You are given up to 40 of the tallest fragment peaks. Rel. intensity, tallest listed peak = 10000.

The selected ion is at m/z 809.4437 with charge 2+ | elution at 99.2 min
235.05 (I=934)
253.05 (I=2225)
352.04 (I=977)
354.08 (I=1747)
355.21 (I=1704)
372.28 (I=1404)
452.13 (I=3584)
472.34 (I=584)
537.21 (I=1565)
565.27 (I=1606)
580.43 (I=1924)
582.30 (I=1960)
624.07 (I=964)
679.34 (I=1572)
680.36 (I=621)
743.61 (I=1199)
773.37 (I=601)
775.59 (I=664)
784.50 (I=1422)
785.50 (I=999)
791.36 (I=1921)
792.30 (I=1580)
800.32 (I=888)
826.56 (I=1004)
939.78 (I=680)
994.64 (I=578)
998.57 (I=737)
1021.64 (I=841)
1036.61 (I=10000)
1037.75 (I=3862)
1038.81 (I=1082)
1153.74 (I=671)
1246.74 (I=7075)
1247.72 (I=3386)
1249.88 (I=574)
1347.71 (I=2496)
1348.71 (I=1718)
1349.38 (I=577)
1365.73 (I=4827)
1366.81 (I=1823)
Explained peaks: 253.05 [y2 +PH], 352.04 [y3 +V], 580.43 [y5 +DL], 826.56 [y7 +FV], 1036.61 [y9 +PL], 1246.74 [y11 +PL], 624.07 [y11++], 372.28 [b4], 582.30 [b6 +PL], 1153.74 [b11], 1365.73 [b13 +LV], 235.05 [y2-H2O], 354.08 [b4-H2O], 452.13 [b5-NH3], 565.27 [b6-NH3], 775.59 [b8-NH3], 1021.64 [b10-NH3], 1249.88 [b12-NH3], 1347.71 [b13-H2O], 679.34 [y6 or b7], 800.32 [precursor-H2O++], 1037.75 [y9 M+1], 1247.72 [y11 M+1], 1366.81 [b13 M+1]
Top hit: QGADPLPLFVDLVPH
Estimated probability: 90%
Formula: C76H116N18O21; Monoisotopic mass: 1616.8562 Da; Error: +10.3 ppm; Intensity explained: 76%; Backbone bonds with an ion: 7 of 14; Neutral mass: 1616.873 Da; Cleavage: one end was not made by the enzyme

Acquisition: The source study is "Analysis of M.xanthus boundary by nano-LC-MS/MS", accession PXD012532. The sample is from Myxococcus xanthus DK 1622. Experimental condition: strain: DK1622; material: colony cells from interaction zone; medium: CTT agar (1.5%); pairing: wild type with wild type (non-boundary); genotype: wild type. Proteins were proteolysed with trypsin. MS/MS on LTQ Orbitrap Velos, fragmentation by CID. Fragment m/z values are accurate only to about 0.5.